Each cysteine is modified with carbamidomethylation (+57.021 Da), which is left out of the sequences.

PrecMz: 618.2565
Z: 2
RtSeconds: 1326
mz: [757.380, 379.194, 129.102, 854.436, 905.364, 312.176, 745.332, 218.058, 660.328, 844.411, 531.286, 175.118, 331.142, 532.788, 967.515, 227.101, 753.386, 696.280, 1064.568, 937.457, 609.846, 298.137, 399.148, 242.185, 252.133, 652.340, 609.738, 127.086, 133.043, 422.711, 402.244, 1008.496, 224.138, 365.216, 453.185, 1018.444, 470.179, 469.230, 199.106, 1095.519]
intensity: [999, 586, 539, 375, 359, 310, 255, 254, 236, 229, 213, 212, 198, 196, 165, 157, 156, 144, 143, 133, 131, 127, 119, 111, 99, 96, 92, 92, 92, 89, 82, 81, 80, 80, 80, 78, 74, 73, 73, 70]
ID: CGLCGNFDHR
ID confidence: very high
PTMs: only the fixed ones | Elemental formula: C49H74N18O16S2 | Precursor mass error: +1.0 ppm | Share of listed intensity explained: 25% | Protein match: Mucin-2 (MUC2, Q02817) | Protein's organism: Homo sapiens | Precursor neutral mass: 1234.498 Da | Termini: one end was not made by the enzyme | Residues the ladder does not order: C1-G2, G5-D8
Explained peaks:
133.043 a1
175.118 y1
218.058 b2
312.176 y2
331.142 b3
453.185 y7++
609.738 precursor-NH3++
745.332 y6
905.364 y7
1018.444 y8

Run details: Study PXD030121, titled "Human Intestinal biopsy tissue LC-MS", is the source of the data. The biological source of the sample is Homo sapiens. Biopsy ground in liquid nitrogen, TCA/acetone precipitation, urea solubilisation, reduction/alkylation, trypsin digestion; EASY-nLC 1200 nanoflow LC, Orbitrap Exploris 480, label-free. Sample conditions: material: colon biopsy tissue; clinical group: severe ulcerative colitis; treatment: none (no infliximab history). Proteins were digested with trypsin. Acquired on Orbitrap Exploris 480 with HCD.